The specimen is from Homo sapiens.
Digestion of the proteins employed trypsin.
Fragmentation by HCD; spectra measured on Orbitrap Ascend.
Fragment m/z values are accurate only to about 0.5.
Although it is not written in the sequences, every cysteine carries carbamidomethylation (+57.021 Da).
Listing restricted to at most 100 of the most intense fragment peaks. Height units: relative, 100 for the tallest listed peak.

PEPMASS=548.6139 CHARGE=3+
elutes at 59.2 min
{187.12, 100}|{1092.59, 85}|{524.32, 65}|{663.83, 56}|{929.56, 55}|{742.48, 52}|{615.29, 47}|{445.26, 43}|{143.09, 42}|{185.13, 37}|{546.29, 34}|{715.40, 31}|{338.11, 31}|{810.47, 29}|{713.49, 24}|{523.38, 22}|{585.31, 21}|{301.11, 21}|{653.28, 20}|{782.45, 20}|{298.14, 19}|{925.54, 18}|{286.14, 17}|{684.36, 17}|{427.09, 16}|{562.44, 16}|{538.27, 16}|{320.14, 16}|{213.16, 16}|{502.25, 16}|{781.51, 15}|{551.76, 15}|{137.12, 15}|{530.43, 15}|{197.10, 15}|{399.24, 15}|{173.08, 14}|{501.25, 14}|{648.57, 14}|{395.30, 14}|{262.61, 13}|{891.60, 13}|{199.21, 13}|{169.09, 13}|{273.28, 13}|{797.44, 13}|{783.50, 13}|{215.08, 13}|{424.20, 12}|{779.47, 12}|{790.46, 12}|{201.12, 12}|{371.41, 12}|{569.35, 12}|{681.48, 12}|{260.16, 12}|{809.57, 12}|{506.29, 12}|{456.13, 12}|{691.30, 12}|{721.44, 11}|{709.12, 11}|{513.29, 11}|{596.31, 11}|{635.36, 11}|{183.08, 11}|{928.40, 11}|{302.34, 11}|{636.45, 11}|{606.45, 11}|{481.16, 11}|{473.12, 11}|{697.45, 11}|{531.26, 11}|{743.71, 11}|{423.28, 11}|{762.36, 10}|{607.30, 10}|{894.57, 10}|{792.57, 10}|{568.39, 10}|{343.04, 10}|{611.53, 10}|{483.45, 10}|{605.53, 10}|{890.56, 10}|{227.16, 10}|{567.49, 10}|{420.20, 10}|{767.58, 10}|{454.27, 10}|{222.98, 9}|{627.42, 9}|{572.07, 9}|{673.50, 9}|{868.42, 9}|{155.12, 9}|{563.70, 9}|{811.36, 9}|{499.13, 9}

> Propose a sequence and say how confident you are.
TLSLHYFEEPELR[+10.0083]
Confidence in the match: high

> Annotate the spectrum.
187.12 a2, 1092.59 y8, 524.32 y4, 929.56 y7, 615.29 y9(2+), 185.13 y1, 715.40 b6 or y11(2+), 653.28 y5, 782.45 y6, 298.14 y2, 427.09 y3, 197.10 b2-H2O, 783.50 y6 M+1, 215.08 b2

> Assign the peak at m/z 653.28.
m/z 653.28, ion y5, the last 5 residues (EPELR), charge 1+.

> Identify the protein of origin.
Cleavage and polyadenylation specificity factor subunit 1 (CPSF1, Q10570), residues 117 to 129.

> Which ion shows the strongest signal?
m/z 187.12 is due to a2, that is, the first 2 residues (TL), charge 1+, minus CO.

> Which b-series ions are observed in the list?
b2.